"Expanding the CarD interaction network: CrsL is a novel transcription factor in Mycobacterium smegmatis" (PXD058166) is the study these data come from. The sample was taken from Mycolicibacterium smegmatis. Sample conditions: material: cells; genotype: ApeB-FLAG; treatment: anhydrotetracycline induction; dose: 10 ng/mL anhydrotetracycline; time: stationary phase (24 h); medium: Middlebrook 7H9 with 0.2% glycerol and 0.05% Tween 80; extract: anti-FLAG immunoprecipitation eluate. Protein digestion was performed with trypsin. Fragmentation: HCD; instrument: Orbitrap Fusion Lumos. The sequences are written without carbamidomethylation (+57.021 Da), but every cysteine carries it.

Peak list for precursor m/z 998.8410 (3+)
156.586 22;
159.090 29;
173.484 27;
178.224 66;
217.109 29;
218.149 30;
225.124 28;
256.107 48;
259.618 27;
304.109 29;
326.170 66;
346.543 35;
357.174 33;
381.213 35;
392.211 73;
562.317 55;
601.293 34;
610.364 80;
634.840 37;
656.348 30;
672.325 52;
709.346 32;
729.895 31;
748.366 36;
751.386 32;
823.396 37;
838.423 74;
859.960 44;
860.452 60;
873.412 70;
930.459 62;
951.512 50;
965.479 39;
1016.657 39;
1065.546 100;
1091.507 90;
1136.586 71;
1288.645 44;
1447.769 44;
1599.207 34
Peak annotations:
| m/z | ion |
|---|---|
| 218.149 | y2 |
| 326.170 | int(PVE) |
| 392.211 | y4 |
| 562.317 | y6 |
| 838.423 | y8 |
| 873.412 | b15++ |
| 951.512 | y9 |
| 965.479 | b17++ |
| 1065.546 | y10 |
| 1091.507 | b9 |
| 1136.586 | y11 |
Best match: KYDLAEHAYPVELDTLANLFEGISSAK (confidence 0.90)
Modified residues: none
Precursor error: -0.3 ppm
Bonds covered: 9 of 26
Taxon: Mycolicibacterium smegmatis